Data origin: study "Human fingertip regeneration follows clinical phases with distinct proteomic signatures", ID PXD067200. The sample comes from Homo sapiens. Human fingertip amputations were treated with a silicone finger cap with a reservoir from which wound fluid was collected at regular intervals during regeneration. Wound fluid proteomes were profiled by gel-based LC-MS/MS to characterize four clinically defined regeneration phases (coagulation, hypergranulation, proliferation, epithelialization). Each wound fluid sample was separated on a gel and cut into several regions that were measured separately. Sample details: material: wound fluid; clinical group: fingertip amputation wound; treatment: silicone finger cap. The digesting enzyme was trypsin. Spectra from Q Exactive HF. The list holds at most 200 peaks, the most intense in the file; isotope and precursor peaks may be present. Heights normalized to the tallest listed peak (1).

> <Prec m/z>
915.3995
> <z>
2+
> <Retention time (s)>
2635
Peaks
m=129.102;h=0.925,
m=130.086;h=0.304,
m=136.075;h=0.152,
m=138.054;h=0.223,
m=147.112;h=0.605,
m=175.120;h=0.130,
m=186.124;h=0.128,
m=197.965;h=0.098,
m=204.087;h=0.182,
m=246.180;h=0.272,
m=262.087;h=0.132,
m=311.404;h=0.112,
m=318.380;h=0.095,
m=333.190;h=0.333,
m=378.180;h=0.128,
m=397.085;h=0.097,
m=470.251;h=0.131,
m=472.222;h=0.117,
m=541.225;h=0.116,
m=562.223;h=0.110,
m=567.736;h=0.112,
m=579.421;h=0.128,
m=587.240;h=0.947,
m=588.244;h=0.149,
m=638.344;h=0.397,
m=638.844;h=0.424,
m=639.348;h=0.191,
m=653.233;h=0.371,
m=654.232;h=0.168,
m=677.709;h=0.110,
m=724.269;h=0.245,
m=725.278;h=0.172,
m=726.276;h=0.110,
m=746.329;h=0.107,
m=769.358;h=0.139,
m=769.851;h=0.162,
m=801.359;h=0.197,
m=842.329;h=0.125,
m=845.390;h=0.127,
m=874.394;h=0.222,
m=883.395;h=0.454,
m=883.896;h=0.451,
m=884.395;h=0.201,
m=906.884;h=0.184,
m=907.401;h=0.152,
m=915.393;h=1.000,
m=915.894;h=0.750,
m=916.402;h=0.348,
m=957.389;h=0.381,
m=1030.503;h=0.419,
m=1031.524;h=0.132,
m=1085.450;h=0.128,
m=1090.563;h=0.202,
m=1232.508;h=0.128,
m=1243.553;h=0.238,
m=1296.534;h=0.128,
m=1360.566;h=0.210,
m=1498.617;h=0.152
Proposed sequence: (ac)-ADSRDPASDQM(ox)QHWK
ID confidence: 99%
Lower-ranked matches: none close
Mods: acetylation on the N-terminus and oxidation on M11
Chemical formula: C75H112N24O28S
Theoretical neutral mass: 1828.7799 Da
Matched intensity: 55%
Cleavages seen: 8 of 14
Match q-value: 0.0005
Protein match: Catalase (CAT, P04040)
Residues: 2-16
Protein's organism: Homo sapiens
Marked peaks:
| m/z | ion |
|---|---|
| 129.10 | y1-H2O |
| 130.09 | y1-NH3 |
| 147.11 | y1 |
| 333.19 | y2 |
| 470.25 | y3 |
| 472.22 | b4 |
| 587.24 | b5 |
| 588.24 | b5 M+1 |
| 769.36 | y13-CH4SO 2+ |
| 801.36 | y13 2+ |
| 842.33 | b14 2+ |
| 883.40 | prec-CH4SO 2+ |
| 883.90 | prec-CH4SO 2+ M+1 |
| 884.40 | prec-CH4SO 2+ M+2 |
| 906.88 | prec-NH3 2+ |
| 915.39 | prec 2+ |
| 915.89 | prec 2+ M+1 |
| 916.40 | prec 2+ M+2 |
| 957.39 | b9 |
| 1085.45 | b10 |
| 1243.55 | y10 |